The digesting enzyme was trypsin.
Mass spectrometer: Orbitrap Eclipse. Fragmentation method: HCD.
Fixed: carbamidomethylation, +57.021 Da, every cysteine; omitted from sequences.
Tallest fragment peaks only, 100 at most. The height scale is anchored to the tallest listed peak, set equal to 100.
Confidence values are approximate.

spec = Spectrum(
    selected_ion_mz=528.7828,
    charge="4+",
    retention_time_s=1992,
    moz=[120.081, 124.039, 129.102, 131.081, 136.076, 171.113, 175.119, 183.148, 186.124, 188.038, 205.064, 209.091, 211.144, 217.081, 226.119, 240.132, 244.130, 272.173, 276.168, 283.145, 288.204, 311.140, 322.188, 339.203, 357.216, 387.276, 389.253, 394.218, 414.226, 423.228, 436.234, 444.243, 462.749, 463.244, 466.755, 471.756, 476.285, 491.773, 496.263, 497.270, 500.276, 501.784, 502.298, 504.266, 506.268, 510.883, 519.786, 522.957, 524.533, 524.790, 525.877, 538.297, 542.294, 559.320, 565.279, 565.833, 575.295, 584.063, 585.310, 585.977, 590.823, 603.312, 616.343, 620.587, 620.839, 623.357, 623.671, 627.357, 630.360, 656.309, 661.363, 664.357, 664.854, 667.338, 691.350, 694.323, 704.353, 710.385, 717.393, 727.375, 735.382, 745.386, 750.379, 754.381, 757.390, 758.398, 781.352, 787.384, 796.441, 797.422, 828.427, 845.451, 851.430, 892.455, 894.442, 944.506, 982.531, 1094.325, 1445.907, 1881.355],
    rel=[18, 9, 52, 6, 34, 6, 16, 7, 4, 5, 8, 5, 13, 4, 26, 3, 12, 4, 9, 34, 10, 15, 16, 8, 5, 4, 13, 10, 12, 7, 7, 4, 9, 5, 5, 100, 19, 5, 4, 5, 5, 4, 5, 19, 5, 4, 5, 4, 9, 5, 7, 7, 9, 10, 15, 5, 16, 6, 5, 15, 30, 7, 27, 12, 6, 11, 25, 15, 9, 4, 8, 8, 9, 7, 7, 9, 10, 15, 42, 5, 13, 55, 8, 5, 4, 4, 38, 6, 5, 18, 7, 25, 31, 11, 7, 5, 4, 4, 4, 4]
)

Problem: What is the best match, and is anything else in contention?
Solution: DKLGAKGDFPTGKSSFSITR
Posterior probability: 99%

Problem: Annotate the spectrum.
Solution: immonium F = 120.081; y1 = 175.119; y3-H2O^2+ = 186.124; b2-H2O = 226.119; b2 = 244.130; y2 = 276.168; b3-H2O = 339.203; b3 = 357.216; y3 = 389.253; y11^3+ = 394.218; b9^2+ = 466.755; y4 = 476.285; y9^2+ = 491.773; b15^3+ = 497.270; b10-H2O^2+ = 506.268; precursor-NH3^4+ = 524.533; y10^2+ = 542.294; b17^3+ = 575.295; b12-H2O^2+ = 585.310; y17^3+ = 585.977; y11^2+ = 590.823; y5 = 623.357; y18^3+ = 623.671; y12^2+ = 664.357; y12^2+ isotope = 664.854; y6 = 710.385; b15^2+ = 745.386; y14^2+ = 750.379; y7 = 797.422; y9 = 982.531
Probable co-eluting peptide: LPQSAGDLVR (2+, m/z 528.30): b2 = 211.144; y3 = 387.276; y4 = 502.298; y5 = 559.320; y6 = 630.360; y7 = 717.393; y8 = 845.451